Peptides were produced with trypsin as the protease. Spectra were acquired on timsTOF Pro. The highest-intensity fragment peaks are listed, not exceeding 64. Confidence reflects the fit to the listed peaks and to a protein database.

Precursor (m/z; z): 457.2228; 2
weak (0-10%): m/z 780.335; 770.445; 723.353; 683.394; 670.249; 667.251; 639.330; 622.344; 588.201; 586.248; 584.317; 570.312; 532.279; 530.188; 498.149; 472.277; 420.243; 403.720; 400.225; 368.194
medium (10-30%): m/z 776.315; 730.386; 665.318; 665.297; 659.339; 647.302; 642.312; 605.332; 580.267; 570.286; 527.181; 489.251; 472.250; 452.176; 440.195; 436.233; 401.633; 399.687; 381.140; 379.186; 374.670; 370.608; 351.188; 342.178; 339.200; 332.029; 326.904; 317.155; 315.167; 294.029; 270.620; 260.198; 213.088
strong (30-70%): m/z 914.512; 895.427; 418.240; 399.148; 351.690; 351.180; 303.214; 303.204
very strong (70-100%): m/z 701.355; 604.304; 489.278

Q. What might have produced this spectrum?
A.
* [-17.0265]-QTPDADKR [very high, 99%]

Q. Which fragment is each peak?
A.
303.214: y(2)
418.240: y(3)
489.278: y(4)
604.304: y(5)
701.355: y(6)
351.180: y(6)^2
213.088: b(2)
400.225: y(3)-H2O
472.250: y(4)-NH3
342.178: y(6)-H2O^2
315.167: internal-ADK
399.148: internal-PDAD

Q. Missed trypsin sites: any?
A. Yes; the enzyme missed 1, after K7.

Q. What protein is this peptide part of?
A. Dephospho-CoA kinase (coaE, P58100), residues 159 to 166.